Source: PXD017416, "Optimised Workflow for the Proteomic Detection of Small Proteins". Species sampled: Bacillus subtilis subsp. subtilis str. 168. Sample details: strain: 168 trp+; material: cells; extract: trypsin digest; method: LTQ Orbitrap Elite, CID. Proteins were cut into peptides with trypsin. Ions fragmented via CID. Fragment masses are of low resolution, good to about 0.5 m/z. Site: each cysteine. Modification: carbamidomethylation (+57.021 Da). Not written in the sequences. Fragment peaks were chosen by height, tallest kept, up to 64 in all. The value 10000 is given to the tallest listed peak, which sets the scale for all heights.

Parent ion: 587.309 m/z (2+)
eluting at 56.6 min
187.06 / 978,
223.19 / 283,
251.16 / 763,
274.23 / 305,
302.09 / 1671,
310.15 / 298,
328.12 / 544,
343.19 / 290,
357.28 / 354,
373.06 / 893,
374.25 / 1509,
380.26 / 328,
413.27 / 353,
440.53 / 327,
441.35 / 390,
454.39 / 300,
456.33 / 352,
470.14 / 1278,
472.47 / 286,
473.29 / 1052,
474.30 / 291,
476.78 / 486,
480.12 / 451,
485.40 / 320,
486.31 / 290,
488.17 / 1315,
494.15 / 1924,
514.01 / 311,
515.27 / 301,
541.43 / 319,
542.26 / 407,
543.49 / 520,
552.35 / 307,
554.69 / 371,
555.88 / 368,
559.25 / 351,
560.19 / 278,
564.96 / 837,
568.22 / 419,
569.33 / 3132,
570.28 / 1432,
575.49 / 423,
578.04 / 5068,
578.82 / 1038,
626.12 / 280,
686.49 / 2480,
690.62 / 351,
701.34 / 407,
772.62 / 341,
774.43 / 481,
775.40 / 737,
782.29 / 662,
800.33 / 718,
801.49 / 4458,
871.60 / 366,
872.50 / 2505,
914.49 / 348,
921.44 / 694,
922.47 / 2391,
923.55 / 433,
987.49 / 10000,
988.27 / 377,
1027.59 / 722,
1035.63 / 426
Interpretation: SVDADVNVNLK, probability 0.99
Formula: C49H84N14O19
Calculated monoisotopic mass: 1172.6037 Da
Share of listed intensity explained: 68%
Backbone bonds with an ion: 8 of 10
From protein: Ribosome hibernation promotion factor (yvyD, P28368)
Residues: 34-44
Termini: one end was not made by the enzyme
Order not fixed by the main ion series: S1-V2, V6-N7
Ions assigned:
374.25	y3
473.29	y4
686.49	y6
801.49	y7
872.50	y8
987.49	y9
494.15	y9^2
187.06	b2
302.09	b3
373.06	b4
488.17	b5
701.34	b7
800.33	b8
914.49	b9
1027.59	b10
357.28	y3-17
456.33	y4-17
470.14	b5-18
782.29	b8-18
559.25	a6
569.33	b6-18 or y5-18
578.04	parent-18^2
474.30	y4 iso1